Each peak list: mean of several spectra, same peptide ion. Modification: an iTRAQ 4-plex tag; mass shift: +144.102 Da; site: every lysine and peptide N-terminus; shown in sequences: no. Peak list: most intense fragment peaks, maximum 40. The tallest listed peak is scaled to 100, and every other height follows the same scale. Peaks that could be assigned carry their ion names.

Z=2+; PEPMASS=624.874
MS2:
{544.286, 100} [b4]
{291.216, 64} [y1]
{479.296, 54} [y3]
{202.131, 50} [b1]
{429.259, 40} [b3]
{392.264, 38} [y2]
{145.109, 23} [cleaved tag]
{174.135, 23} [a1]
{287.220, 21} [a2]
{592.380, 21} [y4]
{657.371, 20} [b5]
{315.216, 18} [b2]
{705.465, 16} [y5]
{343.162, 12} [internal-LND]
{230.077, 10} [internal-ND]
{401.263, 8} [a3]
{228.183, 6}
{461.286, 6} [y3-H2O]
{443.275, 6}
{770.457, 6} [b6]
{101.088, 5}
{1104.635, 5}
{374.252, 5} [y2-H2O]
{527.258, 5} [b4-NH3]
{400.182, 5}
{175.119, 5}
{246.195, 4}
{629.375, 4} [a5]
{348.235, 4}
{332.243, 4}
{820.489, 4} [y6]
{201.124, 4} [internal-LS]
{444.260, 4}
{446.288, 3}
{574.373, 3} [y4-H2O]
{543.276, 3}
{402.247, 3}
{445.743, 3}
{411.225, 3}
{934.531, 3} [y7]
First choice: GLNDLLSTK
Chance of being right: 0.99
Other candidates: -
Formula: C49[13C]6H97N13[15N]2O17
Theoretical neutral mass: 1247.7329 Da
Intensity explained: 90%
Bond coverage: 8 of 8
Protein match: Beta carbonic anhydrase 4 (BCA4, Q94CE4)
Location: 34-42
Taxon: Arabidopsis thaliana

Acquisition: Biological source: Arabidopsis thaliana. The spectra were recorded with HCD fragmentation.